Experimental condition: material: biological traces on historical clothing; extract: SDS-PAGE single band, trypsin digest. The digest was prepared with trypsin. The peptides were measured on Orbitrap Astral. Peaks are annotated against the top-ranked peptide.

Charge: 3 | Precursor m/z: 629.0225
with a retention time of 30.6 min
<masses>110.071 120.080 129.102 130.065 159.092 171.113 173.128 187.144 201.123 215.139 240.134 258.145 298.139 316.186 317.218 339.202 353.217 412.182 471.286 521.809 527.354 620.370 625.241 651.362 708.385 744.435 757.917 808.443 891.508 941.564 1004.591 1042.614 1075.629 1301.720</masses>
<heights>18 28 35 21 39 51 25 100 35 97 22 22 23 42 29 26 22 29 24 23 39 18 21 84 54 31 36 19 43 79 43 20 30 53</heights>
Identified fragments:
  120.080 F immonium
  171.113 b2
  240.134 int GVT-H2O
  258.145 int GVT
  298.139 int PEA
  353.217 b4-H2O
  412.182 int NPEA
  651.362 y11 2+
  708.385 y12 2+
  744.435 y6
  757.917 y13 2+
  808.443 y14 2+
  891.508 y7
  1004.591 y8
  1075.629 y9
  1301.720 y11
Best match: IGVTVNPEALFDVQVKR (tentative) or LGVTVNPEALFDVQVKR (tentative)
The sequence fits with Ile and with Leu.